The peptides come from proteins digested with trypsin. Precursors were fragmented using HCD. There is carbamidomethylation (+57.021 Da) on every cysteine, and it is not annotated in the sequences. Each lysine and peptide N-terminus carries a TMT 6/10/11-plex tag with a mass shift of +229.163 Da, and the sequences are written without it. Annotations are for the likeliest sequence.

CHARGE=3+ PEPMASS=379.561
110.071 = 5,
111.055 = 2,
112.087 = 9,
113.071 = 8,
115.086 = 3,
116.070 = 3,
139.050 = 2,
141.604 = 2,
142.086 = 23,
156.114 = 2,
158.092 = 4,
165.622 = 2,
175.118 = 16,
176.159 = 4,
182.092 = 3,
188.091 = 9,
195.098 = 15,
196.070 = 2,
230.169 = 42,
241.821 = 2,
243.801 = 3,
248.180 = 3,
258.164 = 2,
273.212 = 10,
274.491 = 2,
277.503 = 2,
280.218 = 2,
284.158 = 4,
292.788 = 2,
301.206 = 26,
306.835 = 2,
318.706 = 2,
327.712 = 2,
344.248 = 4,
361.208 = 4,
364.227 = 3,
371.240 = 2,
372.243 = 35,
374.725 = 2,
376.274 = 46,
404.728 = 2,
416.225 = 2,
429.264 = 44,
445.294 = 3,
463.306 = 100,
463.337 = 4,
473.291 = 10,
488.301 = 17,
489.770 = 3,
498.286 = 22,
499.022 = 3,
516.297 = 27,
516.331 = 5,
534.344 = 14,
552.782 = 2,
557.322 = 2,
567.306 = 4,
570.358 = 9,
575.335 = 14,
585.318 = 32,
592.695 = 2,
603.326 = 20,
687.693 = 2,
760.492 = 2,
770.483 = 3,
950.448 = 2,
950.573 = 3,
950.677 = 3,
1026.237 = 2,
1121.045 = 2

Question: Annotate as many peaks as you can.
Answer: 376.274 (y1 +K) | 463.306 (y2 +S) | 534.344 (y3 +A) | 301.206 (b1 +A) | 372.243 (b2 +A) | 429.264 (b3 +G) | 516.297 (b4 +S) | 603.326 (b5 +S) | 445.294 (y2-H2O) | 516.331 (y3-H2O) | 498.286 (b4-H2O) | 585.318 (b5-H2O) | 273.212 (a1) | 344.248 (a2) | 488.301 (a4) | 575.335 (a5) | 230.169 (cleaved tag)

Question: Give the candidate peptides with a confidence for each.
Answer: AAGSSASK
Assignment confidence: 0.99

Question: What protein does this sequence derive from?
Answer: Uncharacterized protein (CHLRE_09g392867v5, A0A2K3DCH9), residues 233 to 240; it is shared, with other genes numbering 1.

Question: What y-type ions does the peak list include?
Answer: y1, y2 and y3.